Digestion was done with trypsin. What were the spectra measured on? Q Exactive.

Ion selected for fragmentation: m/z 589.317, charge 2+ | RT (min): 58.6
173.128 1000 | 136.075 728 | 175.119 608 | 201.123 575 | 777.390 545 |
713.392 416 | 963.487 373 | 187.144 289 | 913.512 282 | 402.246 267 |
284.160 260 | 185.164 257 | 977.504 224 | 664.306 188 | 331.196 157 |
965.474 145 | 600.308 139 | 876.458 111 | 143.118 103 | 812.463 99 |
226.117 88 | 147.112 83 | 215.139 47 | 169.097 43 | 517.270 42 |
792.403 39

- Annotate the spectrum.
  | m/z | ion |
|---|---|
| 173.128 | a2 |
| 175.119 | y1 |
| 187.144 | internal LT-CO |
| 201.123 | b2 |
| 215.139 | internal LT |
| 284.160 | b3-H2O |
| 402.246 | y4 |
| 517.270 | y5 |
| 600.308 | y6-CH4SO |
| 664.306 | y6 |
| 713.392 | y7-CH4SO |
| 777.390 | y7 |
| 812.463 | y8-CH4SO |
| 876.458 | y8 |
| 913.512 | y9-CH4SO |
| 977.504 | y9 |

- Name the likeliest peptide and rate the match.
  - SLTVLM(ox)DGLGR, firm, 99%

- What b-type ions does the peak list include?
  b2.

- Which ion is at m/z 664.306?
  Ion y6 is the peak at m/z 664.306: the last 6 residues (MDGLGR), charge 1+.

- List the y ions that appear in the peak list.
  y1, y4, y5, y6, y7, y8 and y9.

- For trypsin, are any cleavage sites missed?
  Missed sites: 0.